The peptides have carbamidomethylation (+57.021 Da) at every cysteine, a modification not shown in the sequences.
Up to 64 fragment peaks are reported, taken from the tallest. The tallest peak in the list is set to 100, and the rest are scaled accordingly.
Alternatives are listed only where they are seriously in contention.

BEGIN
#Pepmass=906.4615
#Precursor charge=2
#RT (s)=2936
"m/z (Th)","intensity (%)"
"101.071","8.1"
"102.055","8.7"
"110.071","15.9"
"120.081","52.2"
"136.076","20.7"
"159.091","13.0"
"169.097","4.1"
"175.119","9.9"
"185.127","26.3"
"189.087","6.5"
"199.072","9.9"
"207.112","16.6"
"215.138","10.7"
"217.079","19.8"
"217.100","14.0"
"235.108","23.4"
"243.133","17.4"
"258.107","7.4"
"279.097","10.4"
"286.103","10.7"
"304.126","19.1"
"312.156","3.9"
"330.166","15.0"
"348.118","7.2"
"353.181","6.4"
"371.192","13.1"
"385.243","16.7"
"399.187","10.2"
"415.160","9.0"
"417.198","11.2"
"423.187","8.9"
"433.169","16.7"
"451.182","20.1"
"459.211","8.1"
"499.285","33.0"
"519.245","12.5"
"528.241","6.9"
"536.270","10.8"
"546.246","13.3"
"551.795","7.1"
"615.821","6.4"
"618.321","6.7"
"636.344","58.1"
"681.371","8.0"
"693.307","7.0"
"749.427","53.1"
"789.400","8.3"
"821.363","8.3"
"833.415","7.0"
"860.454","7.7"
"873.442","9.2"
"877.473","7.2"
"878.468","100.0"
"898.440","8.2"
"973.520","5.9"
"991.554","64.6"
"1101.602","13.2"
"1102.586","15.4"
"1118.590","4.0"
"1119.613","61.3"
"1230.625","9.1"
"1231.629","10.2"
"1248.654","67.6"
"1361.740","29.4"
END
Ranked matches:
1) FSSELEQIELHNSIR(+10.01), very strong
Chemical formula: C72[13C]6H124N18[15N]4O27 | Theoretical neutral mass: 1810.9089 Da | Error: -0.2 ppm | Cleavages seen: 11 of 14 | Protein's organism: Homo sapiens
Marked peaks: y1 (185.127), y3 (385.243), y4 (499.285), y5 (636.344), y6 (749.427), y7 (878.468), y8 (991.554), y9 (1119.613), y10 (1248.654), y11 (1361.740), y11^2+ (681.371), b2 (235.108), b4 (451.182), b6 (693.307), b7 (821.363), y7-H2O (860.454), y9-H2O (1101.602), y9-NH3 (1102.586), y9-NH3^2+ (551.795), y10-NH3 (1231.629), y10-H2O^2+ (615.821), b3-H2O (304.126), b4-H2O (433.169), a2 (207.112), a4 (423.187), EL-CO internal (215.138), EL internal (243.133), EQ internal (258.107), SEL-H2O internal (312.156), SEL internal (330.166), LEQ-H2O internal (353.181), LEQ internal (371.192), SSEL internal (417.198), SELE internal (459.211), immonium Q (101.071), immonium E (102.055), immonium H (110.071), immonium F (120.081)

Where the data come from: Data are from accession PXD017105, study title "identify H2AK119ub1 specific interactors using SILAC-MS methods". The origin of the sample is Homo sapiens. The sample: strain: HEK293T; material: nuclear extract pull-down; extract: mononucleosome pull-down, in-gel digest; bait: H2AK119ub1 mononucleosome and unmodified H2A mononucleosome mixed. The digest was prepared with trypsin. Measured on Q Exactive (HCD).